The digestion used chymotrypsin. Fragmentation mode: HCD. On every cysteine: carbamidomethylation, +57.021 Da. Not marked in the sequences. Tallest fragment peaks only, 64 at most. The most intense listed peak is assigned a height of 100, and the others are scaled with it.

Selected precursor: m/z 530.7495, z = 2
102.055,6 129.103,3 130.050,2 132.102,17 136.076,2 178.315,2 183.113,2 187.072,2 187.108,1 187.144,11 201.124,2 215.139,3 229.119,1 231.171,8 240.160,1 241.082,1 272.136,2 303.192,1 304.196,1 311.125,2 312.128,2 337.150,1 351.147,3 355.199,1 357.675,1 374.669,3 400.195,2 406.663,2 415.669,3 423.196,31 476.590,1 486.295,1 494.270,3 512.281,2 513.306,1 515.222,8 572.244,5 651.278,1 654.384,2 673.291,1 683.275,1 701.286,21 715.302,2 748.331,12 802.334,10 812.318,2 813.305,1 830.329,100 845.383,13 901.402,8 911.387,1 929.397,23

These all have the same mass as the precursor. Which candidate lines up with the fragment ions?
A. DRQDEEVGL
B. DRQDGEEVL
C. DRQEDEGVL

Pick B, DRQDGEEVL.

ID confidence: confident
Marked peaks: 102.06 (E immonium) | 132.10 (y1) | 187.07 (int GE) | 201.12 (int EV-CO) | 229.12 (int EV) | 231.17 (y2) | 272.14 (b2) | 351.15 (b6++) | 400.20 (b3) | 406.66 (b7-H2O++) | 415.67 (b7++) | 515.22 (b4) | 572.24 (b5) | 673.29 (a6) | 683.28 (b6-H2O) | 701.29 (b6) | 802.33 (a7) | 812.32 (b7-H2O) | 813.31 (b7-NH3) | 830.33 (b7) | 901.40 (a8) | 911.39 (b8-H2O) | 929.40 (b8)